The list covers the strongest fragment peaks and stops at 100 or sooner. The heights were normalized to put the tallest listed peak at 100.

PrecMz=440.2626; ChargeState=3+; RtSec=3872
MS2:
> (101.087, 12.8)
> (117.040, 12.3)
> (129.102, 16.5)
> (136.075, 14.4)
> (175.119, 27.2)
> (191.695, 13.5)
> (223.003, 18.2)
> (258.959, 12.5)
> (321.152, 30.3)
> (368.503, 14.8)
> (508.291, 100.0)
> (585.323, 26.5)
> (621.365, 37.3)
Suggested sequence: VEKDIIIGIYR [highly likely]
Formula: C61H103N15O17
Calculated mass: 1317.7656 Da
Error: +0.3 ppm
Share of listed intensity explained: 70%
Measured neutral mass: 1317.766 Da
Order not shown by the fragments: V1-I5, G8-Y10
Labelled peaks: 175.119 = y1 +R, 508.291 = y4 +GIY, 621.365 = y5 +I, 585.323 = b5, 321.152 = y2-17, 136.075 = imm Y

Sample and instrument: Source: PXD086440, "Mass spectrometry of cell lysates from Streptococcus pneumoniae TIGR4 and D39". Species listed for the study: Streptococcus pneumoniae TIGR4 and Streptococcus pneumoniae D39. Filtered lysates separated on Superdex 75 SEC; fractions 4-5 concentrated (10 kDa cutoff), run on 12% SDS-PAGE, Coomassie-stained bands excised and trypsin-digested; LC-MS/MS on Q Exactive HF. Sample conditions: strain: D39; genotype: wild type; material: cell lysate; extract: size-exclusion fractions 4-5, >10 kDa, SDS-PAGE band. Digestion enzyme: trypsin. Spectrometer: Q Exactive HF.